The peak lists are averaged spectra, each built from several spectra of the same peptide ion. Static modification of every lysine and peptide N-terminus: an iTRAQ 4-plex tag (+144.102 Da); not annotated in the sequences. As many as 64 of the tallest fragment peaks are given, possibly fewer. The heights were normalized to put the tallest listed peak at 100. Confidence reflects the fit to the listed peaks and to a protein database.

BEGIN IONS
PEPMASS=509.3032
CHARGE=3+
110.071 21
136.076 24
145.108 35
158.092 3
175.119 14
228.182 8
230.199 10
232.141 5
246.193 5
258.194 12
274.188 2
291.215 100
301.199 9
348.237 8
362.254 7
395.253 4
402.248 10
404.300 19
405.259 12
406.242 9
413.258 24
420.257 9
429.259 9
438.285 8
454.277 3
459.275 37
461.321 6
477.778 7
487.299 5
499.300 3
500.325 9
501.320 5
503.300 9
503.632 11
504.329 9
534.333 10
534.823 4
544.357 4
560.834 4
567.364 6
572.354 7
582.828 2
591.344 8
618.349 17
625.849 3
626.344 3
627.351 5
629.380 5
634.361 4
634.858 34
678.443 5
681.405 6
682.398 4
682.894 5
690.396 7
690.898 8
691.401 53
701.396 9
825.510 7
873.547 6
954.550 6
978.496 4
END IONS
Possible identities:
- LSNLEFKDK 99%
PTMs: only the fixed ones | Calculated monoisotopic mass: 1524.8877 Da | Explained intensity: 46% | Stretches of unproven order: N3-L4
Peak labels:
- 291.215: y1
- 406.242: y2
- 678.443: y3
- 825.510: y4
- 413.258: y4²⁺
- 954.550: y5
- 477.778: y5²⁺
- 591.344: y7²⁺
- 634.858: y8²⁺
- 258.194: b1
- 572.354: b4
- 701.396: b5
- 560.834: b7²⁺
- 618.349: b8²⁺
- 274.188: y1-NH3
- 582.828: y7-NH3²⁺
- 625.849: y8-H2O²⁺
- 626.344: y8-NH3²⁺
- 230.199: a1
- 544.357: a4
- 503.300: prec-H2O³⁺
- 503.632: prec-NH3³⁺
- 145.108: tag ion

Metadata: The sample is from Plasmodium falciparum. Precursor fragmentation: HCD.